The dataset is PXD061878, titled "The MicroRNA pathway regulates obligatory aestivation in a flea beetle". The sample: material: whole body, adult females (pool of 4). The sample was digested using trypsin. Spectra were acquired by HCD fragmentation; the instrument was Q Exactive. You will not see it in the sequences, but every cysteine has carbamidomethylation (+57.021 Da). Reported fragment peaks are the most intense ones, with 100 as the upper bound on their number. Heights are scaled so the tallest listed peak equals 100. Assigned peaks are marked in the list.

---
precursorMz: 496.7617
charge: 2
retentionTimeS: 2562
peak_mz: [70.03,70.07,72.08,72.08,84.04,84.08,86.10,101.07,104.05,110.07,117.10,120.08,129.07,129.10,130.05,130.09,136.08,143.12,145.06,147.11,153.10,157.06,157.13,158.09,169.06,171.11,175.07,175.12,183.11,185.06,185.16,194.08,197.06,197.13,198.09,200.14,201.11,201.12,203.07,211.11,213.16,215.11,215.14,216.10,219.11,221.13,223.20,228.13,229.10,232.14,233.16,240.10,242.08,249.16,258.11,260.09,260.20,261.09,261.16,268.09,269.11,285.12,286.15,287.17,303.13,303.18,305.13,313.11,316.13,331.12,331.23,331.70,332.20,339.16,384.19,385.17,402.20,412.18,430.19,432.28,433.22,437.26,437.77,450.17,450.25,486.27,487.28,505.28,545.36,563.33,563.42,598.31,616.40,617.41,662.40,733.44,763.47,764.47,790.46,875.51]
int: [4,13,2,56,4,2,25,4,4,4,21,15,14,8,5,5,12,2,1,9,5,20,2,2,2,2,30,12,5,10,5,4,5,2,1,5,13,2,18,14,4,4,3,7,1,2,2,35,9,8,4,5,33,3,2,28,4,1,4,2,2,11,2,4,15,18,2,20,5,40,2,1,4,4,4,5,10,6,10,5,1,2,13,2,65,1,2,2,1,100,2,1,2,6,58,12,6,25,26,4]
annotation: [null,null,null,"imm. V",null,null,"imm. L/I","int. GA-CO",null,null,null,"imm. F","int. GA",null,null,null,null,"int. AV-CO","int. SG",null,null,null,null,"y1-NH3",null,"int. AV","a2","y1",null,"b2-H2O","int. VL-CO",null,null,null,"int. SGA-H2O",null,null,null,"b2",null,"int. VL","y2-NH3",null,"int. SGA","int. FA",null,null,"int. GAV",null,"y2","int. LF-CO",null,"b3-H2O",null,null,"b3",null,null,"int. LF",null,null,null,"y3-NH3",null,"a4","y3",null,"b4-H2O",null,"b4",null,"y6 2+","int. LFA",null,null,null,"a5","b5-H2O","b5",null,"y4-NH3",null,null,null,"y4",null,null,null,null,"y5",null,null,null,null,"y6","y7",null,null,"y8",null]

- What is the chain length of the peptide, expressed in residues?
  Residue count: 10.

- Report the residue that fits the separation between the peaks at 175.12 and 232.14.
  The observed gap, 57.02, agrees with the residue mass of glycine (G), 57.02.

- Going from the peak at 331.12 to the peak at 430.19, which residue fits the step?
  The observed gap, 99.07, agrees with the residue mass of valine (V), 99.07.

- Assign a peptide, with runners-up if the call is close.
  {"N[+0.9840]SGAVLFAGR": "99%"}

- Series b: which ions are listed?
  b2, b3, b4 and b5.

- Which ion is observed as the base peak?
  The annotation at m/z 563.33 is y5, which stands for the last 5 residues (LFAGR), charge 1+.